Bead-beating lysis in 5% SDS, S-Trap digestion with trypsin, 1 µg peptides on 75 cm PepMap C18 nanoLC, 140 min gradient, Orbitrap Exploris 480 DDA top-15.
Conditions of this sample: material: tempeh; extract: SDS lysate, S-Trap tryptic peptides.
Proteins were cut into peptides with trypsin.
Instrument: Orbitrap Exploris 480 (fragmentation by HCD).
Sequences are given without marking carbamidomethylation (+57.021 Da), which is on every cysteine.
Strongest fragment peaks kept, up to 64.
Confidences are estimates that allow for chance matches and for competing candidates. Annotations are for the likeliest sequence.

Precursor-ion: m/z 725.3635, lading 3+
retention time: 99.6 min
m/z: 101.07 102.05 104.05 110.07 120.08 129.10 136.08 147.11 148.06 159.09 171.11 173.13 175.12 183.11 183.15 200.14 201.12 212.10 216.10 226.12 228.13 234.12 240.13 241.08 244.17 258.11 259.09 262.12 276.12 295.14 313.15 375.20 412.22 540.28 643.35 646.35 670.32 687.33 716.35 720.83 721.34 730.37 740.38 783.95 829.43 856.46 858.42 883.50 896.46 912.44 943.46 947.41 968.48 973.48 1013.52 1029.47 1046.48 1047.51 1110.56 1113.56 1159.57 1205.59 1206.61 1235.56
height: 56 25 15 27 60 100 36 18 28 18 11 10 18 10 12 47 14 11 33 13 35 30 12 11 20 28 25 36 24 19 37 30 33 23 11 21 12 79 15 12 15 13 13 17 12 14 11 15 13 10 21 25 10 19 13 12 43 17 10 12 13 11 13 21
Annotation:
* 687.33 = y6
* 120.08 = immonium F
* 101.07 = immonium Q
* 1046.48 = b10
* 313.15 = int PSQ
* 262.12 = b2
* 216.10 = int AGS
* 412.22 = int PSQV
* 234.12 = a2
* 375.20 = b3
* 148.06 = y1
* 258.11 = y2-H2O
* 259.09 = y2-NH3
* 947.41 = b9
* 102.05 = immonium E
* 276.12 = y2
* 540.28 = int PSQVQ
* 295.14 = int PSQ-H2O
* 1159.57 = b11
* 1029.47 = b10-NH3
Peptide call: NFLAGSQDNVISQIPSQVQE 90%
Modifications: none
Precursor error: +1.6 ppm
Matched intensity: 46%
Cleavages seen: 8 of 19
Observed mass: 2173.069 Da
Peptide ends: one end was not made by the enzyme
Order not shown by the fragments: N1-F2, A4-N9, S12-I14, P15-V18